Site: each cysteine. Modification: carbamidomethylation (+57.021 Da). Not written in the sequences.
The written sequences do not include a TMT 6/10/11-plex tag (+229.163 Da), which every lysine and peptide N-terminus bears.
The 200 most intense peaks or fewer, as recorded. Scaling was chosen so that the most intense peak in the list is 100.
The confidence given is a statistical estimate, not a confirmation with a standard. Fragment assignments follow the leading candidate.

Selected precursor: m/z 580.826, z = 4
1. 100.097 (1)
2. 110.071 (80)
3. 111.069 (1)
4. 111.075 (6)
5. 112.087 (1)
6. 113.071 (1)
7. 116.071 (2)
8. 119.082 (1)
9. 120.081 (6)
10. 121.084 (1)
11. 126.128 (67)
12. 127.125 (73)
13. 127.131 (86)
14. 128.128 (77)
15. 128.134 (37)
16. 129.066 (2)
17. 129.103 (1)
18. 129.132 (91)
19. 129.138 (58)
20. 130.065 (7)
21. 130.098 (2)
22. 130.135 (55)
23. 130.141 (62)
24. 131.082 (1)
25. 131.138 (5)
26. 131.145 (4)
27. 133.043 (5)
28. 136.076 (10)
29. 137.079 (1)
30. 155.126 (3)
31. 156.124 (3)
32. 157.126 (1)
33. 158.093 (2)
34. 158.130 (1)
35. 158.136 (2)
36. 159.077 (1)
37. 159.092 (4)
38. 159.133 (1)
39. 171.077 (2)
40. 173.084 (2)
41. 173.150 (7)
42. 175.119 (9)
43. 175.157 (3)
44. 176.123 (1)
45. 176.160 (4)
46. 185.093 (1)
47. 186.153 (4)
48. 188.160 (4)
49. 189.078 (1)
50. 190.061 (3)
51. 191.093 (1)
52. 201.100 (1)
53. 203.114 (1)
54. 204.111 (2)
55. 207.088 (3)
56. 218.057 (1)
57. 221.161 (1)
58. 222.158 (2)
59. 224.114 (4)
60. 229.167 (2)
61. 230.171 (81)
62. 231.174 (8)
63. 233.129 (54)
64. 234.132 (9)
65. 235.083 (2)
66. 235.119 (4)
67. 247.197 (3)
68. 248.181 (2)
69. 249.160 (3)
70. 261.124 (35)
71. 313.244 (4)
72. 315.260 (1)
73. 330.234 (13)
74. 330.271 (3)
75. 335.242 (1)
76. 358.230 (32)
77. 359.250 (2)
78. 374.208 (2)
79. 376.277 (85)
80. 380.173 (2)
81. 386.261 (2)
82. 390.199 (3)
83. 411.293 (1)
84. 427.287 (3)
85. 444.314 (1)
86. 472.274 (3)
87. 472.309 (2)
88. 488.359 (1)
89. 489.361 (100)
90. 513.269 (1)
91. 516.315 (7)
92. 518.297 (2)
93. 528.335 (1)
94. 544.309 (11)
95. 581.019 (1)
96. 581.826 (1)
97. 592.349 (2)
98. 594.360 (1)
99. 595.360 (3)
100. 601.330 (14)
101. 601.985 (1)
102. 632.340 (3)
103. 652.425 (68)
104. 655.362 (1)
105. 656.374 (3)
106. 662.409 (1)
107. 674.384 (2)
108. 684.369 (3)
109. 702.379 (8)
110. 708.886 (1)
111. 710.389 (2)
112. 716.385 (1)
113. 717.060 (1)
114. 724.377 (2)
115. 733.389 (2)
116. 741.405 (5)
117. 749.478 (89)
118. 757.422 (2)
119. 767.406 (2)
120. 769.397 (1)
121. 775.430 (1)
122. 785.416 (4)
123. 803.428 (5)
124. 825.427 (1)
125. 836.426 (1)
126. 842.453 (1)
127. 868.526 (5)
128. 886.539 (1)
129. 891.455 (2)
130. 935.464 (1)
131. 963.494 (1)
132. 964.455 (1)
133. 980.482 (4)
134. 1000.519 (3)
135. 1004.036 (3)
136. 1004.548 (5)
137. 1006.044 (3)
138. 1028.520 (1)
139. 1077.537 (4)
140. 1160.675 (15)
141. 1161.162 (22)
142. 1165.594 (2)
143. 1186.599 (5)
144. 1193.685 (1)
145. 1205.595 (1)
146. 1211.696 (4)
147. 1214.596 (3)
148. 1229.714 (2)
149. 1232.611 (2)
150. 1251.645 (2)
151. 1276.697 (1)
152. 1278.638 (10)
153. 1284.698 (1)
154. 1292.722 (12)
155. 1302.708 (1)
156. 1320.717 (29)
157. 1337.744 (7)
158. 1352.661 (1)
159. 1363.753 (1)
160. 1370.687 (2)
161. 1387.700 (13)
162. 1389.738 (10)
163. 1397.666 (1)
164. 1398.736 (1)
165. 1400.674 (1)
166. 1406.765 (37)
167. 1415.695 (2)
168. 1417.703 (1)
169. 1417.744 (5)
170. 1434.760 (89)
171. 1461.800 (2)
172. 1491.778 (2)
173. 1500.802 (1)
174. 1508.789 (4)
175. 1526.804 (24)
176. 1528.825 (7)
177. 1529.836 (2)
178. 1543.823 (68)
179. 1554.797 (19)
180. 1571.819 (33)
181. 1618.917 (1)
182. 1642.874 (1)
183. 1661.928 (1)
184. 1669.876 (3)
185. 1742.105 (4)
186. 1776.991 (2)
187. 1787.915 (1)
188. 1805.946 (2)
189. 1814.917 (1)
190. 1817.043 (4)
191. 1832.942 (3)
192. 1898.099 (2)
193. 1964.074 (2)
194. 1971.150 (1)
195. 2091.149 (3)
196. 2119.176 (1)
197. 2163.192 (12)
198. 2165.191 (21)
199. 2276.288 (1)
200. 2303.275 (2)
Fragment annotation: 489.361 = y2 | 129.132 = tag reporter | 749.478 = y4 | 1434.760 = b8 | 127.131 = tag reporter | 376.277 = y1 | 230.171 = tag ion | 110.071 = imm. H | 128.128 = tag reporter | 127.125 = tag reporter | 652.425 = y3 | 1543.823 = a9 | 126.128 = tag reporter | 130.141 = tag reporter | 129.138 = tag reporter | 130.135 = tag reporter | 233.129 = internal PY-28 | 1406.765 = a8 | 128.134 = tag reporter | 261.124 = internal PY | 1571.819 = b9 | 358.230 = b1 | 1320.717 = b7 | 1554.797 = b9-17 | 601.330 = b3 | 330.234 = a1 | 1292.722 = a7 | 544.309 = b2 | 136.076 = imm. Y | 234.132 = internal PY-28 13C | 231.174 = tag ion 13C | 702.379 = b4 | 516.315 = a2 | 111.075 = imm. H 13C | 1417.744 = b8-17 | 133.043 = imm. C(cam) | 803.428 = b5 | 131.138 = tag reporter | 159.092 = imm. W | 785.416 = b5-18 | 131.145 = tag reporter | 235.119 = internal HP | 684.369 = b4-18 | 632.340 = internal CKN | 374.208 = internal PYI | 472.309 = internal KN | 674.384 = a4 | 733.389 = internal TCKN | 1776.991 = y11 | 518.297 = internal CK | 359.250 = y1-17 | 769.397 = internal CKNH | 886.539 = y5 | 1618.917 = y9 | 775.430 = a5 | 444.314 = internal KN-28 | 137.079 = imm. Y 13C | 131.082 = internal GT-28 | 159.077 = internal GT | 1814.917 = b11-17 | 1302.708 = b7-18
ID: QWGTTCKNHPYIK (99%)
Formula: C97[13C]12H169N24[15N]3O26S; Matched intensity: 80%; Bonds covered: 11 of 12; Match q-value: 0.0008; Source protein: Bifunctional 3'-phosphoadenosine 5'-phosphosulfate synthase 1 (PAPSS1, O43252); Protein positions: 355-367; Residues the ladder does not order: C6-K7

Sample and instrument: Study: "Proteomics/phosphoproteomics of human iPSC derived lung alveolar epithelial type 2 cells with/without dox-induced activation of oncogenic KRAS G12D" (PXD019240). The specimen is from Homo sapiens. Digestion: trypsin. The peptides were measured on Q Exactive HF-X. Multiply charged fragments may be listed at their singly charged m/z, since the data were charge-deconvoluted.